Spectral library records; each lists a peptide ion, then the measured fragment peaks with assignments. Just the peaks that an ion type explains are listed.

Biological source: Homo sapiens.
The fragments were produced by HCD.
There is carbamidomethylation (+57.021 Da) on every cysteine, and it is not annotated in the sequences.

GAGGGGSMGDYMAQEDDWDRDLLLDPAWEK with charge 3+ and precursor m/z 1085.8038
229.093 31 internal GGGG
229.118 40 internal DL
243.108 24 b(4)
258.146 42 y(2)-H2O
272.135 41 a(5)
276.156 59 y(2)
284.125 37 internal DPA
300.129 41 b(5)
316.127 35 internal WE
339.139 41 b(6)-H2O
355.176 42 internal PAW
357.152 25 b(6)
426.173 108 b(7)-H2O
444.178 32 b(7)
462.235 117 y(3)
484.219 66 internal PAWE
533.269 24 y(4)
557.212 95 b(8)-H2O
575.221 24 b(8)
612.312 28 y(5)-H2O
614.237 27 b(9)-H2O
630.324 999 y(5)
745.352 97 y(6)
747.274 25 b(10)
828.922 30 y(13)++
858.436 53 y(7)
886.438 33 y(14)++
892.322 23 b(11)-H2O
943.952 25 y(15)++
971.528 35 y(8)
1008.472 48 y(16)++
1063.991 26 y(17)-NH3++
1064.496 37 y(17)-NH3++ isotope
1072.500 44 y(17)++
1108.023 120 y(18)++
1173.545 90 y(19)++
1255.077 93 y(20)++
1312.590 46 y(21)++
1341.101 163 y(22)++
1355.722 27 y(11)
1450.136 39 y(24)++
1656.844 27 y(13)
Posterior probability: 99%

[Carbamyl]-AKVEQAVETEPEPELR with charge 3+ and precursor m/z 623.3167
143.118 34 internal AV-CO
171.113 24 internal AV
175.119 92 y(1)
199.108 89 internal EP-CO
201.123 28 internal VE-CO
203.102 41 internal ET-CO
213.087 104 internal ET-H2O
215.139 49 internal EL-CO
227.102 135 internal EP
229.118 32 internal VE
231.097 41 internal ET
243.136 12 internal EL
257.652 33 y(4)++
271.176 24 y(2)-NH3
288.202 146 y(2)
300.160 47 b(5)++
314.219 30 a(3)
335.681 44 b(6)++
340.187 32 internal PEL
342.213 39 b(3)
370.699 85 y(6)++
385.214 44 b(7)++
428.213 46 internal VEQA
471.255 38 b(4)
491.252 13 b(9)-H2O++
497.275 73 y(4)-NH3
514.298 502 y(4)
599.319 89 b(5)
625.330 99 y(5)-H2O
642.355 25 a(6)
643.344 67 y(5)
653.327 36 b(6)-NH3
670.350 303 b(6)
723.372 13 y(6)-NH3
740.393 999 y(6)
769.419 135 b(7)
868.443 51 y(15)-H2O++
869.441 77 y(7)
898.466 70 b(8)
970.482 145 y(8)
981.498 73 b(9)-H2O
999.518 25 b(9)
1081.518 35 y(9)-H2O
1099.521 97 y(9)
Posterior probability: 99%

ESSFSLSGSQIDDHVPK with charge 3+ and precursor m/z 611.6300
110.071 62 Imm-H
120.081 972 Imm-F
129.102 147 y(1)-H2O
130.086 41 y(1)-NH3
145.060 63 internal SG
147.112 114 y(1)
173.128 332 internal SL-CO
189.086 133 a(2)
199.071 181 b(2)-H2O
201.123 190 internal SL
207.112 345 internal SF-CO
214.081 35 internal SGS-H2O
216.097 60 internal SQ
217.080 65 b(2)
217.097 95 internal SF-H2O
226.154 145 y(2)-H2O
232.092 40 internal SGS
235.107 182 internal SF
237.134 62 internal HV
244.165 999 y(2)
270.144 34 internal SLS-H2O
286.101 142 b(3)-H2O
288.155 51 internal SLS
304.130 142 internal SSF-H2O
322.139 103 internal SSF
343.233 120 y(3)
352.160 63 internal DHV
360.150 73 internal SGSQ
368.119 104 internal DDH
433.170 106 b(4)-H2O
467.187 176 internal DDHV
467.243 37 y(8)-H2O++
467.736 82 y(8)-NH3++
476.243 46 y(8)++
480.291 121 y(4)
481.203 46 internal IDDH
510.756 34 y(9)-H2O++
519.763 103 y(9)++
520.202 157 b(5)-H2O
548.273 225 y(10)++
582.784 91 y(11)-H2O++
591.789 717 y(11)++
595.318 96 y(5)
639.327 35 y(12)-H2O++
639.821 35 y(12)-NH3++
648.332 310 y(12)++
682.841 96 y(13)-H2O++
691.847 467 y(13)++
710.344 337 y(6)
765.380 66 y(14)++
795.356 47 b(8)
808.898 58 y(15)++
823.431 287 y(7)
934.462 64 y(8)-NH3
951.486 103 y(8)
1038.519 74 y(9)
1095.539 168 y(10)
1182.571 258 y(11)
Posterior probability: 90%

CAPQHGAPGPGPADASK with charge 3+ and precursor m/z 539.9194
127.086 72 internal PG-CO
129.102 106 y(1)-H2O
130.086 72 y(1)-NH3
133.043 175 a(1)
147.113 125 y(1)
155.082 174 internal PG
169.098 20 internal AP
195.087 80 internal HG
198.123 20 internal PQ-CO
204.080 999 a(2)
226.119 142 internal PQ
232.075 340 b(2)
234.146 92 y(2)
266.124 126 internal QH
284.124 57 internal PAD
294.653 93 y(6)++
297.628 70 b(5)++
305.182 155 y(3)
309.155 51 internal PGPG
317.133 23 b(6)-H2O++
317.622 18 b(6)-NH3++
326.137 189 b(6)++
352.652 23 b(7)-H2O++
361.655 138 b(7)++
363.177 84 y(8)-NH3++
371.690 500 y(8)++
400.200 71 y(9)++
420.202 167 internal PQHG
438.199 76 internal PGPAD
438.693 28 b(9)++
448.727 326 y(10)++
491.236 316 internal PQHGA
570.290 18 y(6)-H2O
581.286 240 y(13)++
588.299 336 y(6)
594.248 29 b(5)
627.307 62 y(7)-H2O
634.238 21 b(6)-NH3
636.804 30 y(14)-NH3++
645.317 395 y(7)
651.267 67 b(6)
684.835 53 y(15)-H2O++
693.844 299 y(15)++
704.290 19 b(7)-H2O
705.276 91 b(7)-NH3
722.304 330 b(7)
729.362 32 y(16)++
742.373 353 y(8)
799.395 370 y(9)
848.379 18 a(9)
859.353 30 b(9)-NH3
876.378 157 b(9)
878.432 26 y(10)-H2O
896.447 539 y(10)
967.480 17 y(11)
1024.505 117 y(12)
1161.563 59 y(13)
Posterior probability: 99%

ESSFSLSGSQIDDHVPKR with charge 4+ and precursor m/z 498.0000
110.071 88 Imm-H
120.081 673 Imm-F
145.060 95 internal SG
173.127 449 internal SL-CO
175.118 287 y(1)
197.128 146 internal VP
199.071 119 b(2)-H2O
201.123 209 internal SL
207.112 529 internal SF-CO
216.098 101 internal SQ
217.098 86 internal SF-H2O
235.107 157 internal SF
286.099 72 b(3)-H2O
304.131 95 internal SSF-H2O
318.700 117 y(5)++
322.138 77 internal SSF
360.149 53 internal SGSQ
368.120 58 internal DDH
376.214 130 y(6)++
400.265 934 y(3)
433.168 98 b(4)-H2O
433.726 290 y(7)++
435.223 69 internal SFSL
446.893 53 y(12)+++
447.229 66 y(12)+++ isotope
490.268 513 y(8)++
520.202 188 b(5)-H2O
538.212 71 b(5)
545.292 114 y(9)-H2O++
545.784 263 y(9)-NH3++
554.297 139 y(9)++
597.813 238 y(10)++
617.319 125 y(11)-H2O++
626.324 513 y(11)++
636.395 238 y(5)
660.835 180 y(12)-H2O++
661.332 180 y(12)-NH3++
669.839 999 y(12)++
726.382 92 y(13)++
733.412 84 y(6)-H2O
751.421 164 y(6)
769.890 61 y(14)++
866.445 256 y(7)
979.528 112 y(8)
Posterior probability: 90%